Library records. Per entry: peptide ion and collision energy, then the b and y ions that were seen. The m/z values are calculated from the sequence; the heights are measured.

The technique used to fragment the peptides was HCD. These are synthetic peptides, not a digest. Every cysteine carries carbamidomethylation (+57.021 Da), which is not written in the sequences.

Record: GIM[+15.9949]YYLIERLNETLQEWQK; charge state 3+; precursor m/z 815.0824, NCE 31
147.113 216 y1+
171.113 457 b2+
275.171 201 y2+
318.148 931 b3+
461.251 285 y3+
481.212 165 b4+
590.293 166 y4+
644.275 91 b5+
718.352 183 y5+
722.881 112 y11++
757.359 46 b6+
787.402 430 y12++
831.436 133 y6+
843.944 666 y13++
900.486 999 y14++
932.484 175 y7+
982.018 871 y15++
1061.526 44 y8+
1063.549 851 y16++
1137.067 258 y17++
1175.569 92 y9+

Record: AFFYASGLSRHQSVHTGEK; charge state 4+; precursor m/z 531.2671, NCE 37
147.113 559 y1+
219.113 538 b2+
253.133 65 y7+++
276.155 77 y2+
333.177 319 y3+
366.181 155 b3+
434.225 646 y4+
460.244 37 y12+++
508.262 117 y14+++
531.941 85 y15+++
571.283 469 y5+
589.805 55 y10++
616.304 44 b17+++
633.321 306 y11++
670.352 59 y6+
689.863 121 y12++
718.374 461 y13++
757.384 165 y7+
761.890 987 y14++
797.408 999 y15++
878.940 213 y16++
885.442 60 y8+
1022.501 55 y9+

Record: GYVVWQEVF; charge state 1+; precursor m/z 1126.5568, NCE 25
166.086 32 y1+
221.092 65 b2+
265.155 21 y2+
320.160 596 b3+
394.197 43 y3+
419.229 611 b4+
522.256 192 y4+
605.308 494 b5+
708.335 295 y5+
733.367 345 b6+
807.404 37 y6+
862.409 999 b7+
961.478 785 b8+

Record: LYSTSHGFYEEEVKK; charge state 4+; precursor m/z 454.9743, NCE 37
147.113 999 y1+
275.208 909 y2+
374.276 421 y3+
503.319 344 y4+
632.361 580 y5+
633.312 297 y10++
761.404 243 y6+
924.467 134 y7+
1128.557 365 y9+

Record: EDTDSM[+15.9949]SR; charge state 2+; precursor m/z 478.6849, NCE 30
175.119 168 y1+
245.077 180 b2+
262.151 588 y2+
409.186 146 y3+
496.218 999 y4+
611.245 759 y5+
712.293 510 y6+
827.320 155 y7+

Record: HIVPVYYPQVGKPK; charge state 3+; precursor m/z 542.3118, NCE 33
147.113 121 y1+
244.166 222 y2+
251.150 224 b2+
328.708 14 y6++
350.219 501 b3+
355.205 20 b6++
372.261 21 y3+
377.235 999 y7++
429.282 179 y4+
436.737 30 b7++
447.271 33 b4+
458.766 142 y8++
528.350 257 y5+
540.298 19 y9++
546.340 554 b5+
638.358 53 y11++
656.409 125 y6+
709.403 681 b6+
753.462 800 y7+
872.466 185 b7+
916.525 81 y8+
1079.588 30 y9+
1097.578 18 b9+

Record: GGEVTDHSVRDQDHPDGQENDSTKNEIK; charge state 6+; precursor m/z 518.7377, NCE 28
115.050 361 b2+
147.113 236 y1+
244.093 172 b3+
260.197 415 y2+
316.192 16 y5++
343.161 26 b4+
366.716 40 y6++
389.239 19 y3+
410.232 253 y7++
467.746 115 y8++
493.230 37 y13+++
503.282 72 y4+
519.752 151 b10++
524.767 127 y9++
525.581 999 y14+++
544.245 26 b15+++
571.268 44 y15+++
577.265 39 b11++
601.594 40 b17+++
631.377 63 y5+
644.281 96 b18+++
652.296 67 y17+++
681.828 126 y12++
687.295 96 b19+++
698.808 111 b13++
732.425 57 y6+
739.342 122 y13++
767.337 28 b14++
787.868 59 y14++
819.457 34 y7+
869.043 23 b24+++

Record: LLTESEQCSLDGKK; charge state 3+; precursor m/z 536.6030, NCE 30
147.113 67 y1+
227.175 192 b2+
275.208 12 y2+
328.223 14 b3+
332.229 76 y3+
404.205 9 y7++
447.256 58 y4+
468.234 30 y8++
532.756 32 y9++
560.340 85 y5+
576.272 220 y10++
640.793 104 y11++
647.372 89 y6+
673.340 27 b6+
691.317 999 y12++
747.859 220 y13++
807.403 95 y7+
935.461 58 y8+
1064.504 25 y9+
1151.536 90 y10+
1280.579 17 y11+

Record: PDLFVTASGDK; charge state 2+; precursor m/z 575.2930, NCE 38
147.113 112 y1+
213.087 999 b2+
262.140 66 y2+
319.161 149 y3+
326.171 379 b3+
406.193 312 y4+
473.239 66 b4+
477.230 222 y5+
572.308 12 b5+
578.278 421 y6+
677.346 302 y7+
824.415 226 y8+
937.499 107 y9+
1052.526 114 y10+

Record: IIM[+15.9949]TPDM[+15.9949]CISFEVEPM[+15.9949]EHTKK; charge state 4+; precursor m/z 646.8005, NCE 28
147.113 81 y1+
227.175 132 b2+
275.208 23 y2+
374.211 105 b3+
376.255 20 y3+
395.200 21 y6++
443.726 155 y7++
464.227 60 y11+++
475.258 123 b4+
508.247 60 y8++
513.314 28 y4+
557.782 122 y9++
584.276 48 y14+++
622.303 230 y10++
687.338 127 b6+
695.837 281 y11++
703.981 62 y17+++
739.353 999 y12++
789.392 30 y6+
795.895 162 y13++
834.374 115 b7+
875.911 80 y14++
886.445 289 y7+
994.404 122 b8+
1015.488 103 y8+
1114.556 62 y9+
1243.599 41 y10+

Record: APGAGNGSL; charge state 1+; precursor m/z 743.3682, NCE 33
132.102 25 y1+
169.097 169 b2+
219.134 46 y2+
226.119 539 b3+
276.155 50 y3+
297.156 267 b4+
354.177 180 b5+
390.198 22 y4+
447.220 73 y5+
468.220 278 b6+
518.257 53 y6+
525.242 134 b7+
575.278 78 y7+
612.274 130 b8+
672.331 999 y8+

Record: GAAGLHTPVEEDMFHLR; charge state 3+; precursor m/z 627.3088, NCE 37
129.066 526 b2+
175.119 532 y1+
200.103 140 b3+
213.135 288 y3++
257.124 160 b4+
286.669 175 y4++
288.203 422 y2+
304.661 22 b7++
352.189 130 y5++
353.188 69 b8++
370.208 55 b5+
409.703 84 y6++
425.262 893 y3+
507.267 258 b6+
572.330 999 y4+
588.279 42 y9++
608.315 580 b7+
636.806 218 y10++
703.371 852 y5+
705.368 98 b8+
755.859 37 y12++
804.436 303 b9+
818.398 707 y6+
876.430 23 y15++
933.479 133 b10+
947.440 488 y7+
1076.483 524 y8+
1175.551 126 y9+
1177.548 174 b12+
1272.604 565 y10+
1308.589 26 b13+
1373.652 112 y11+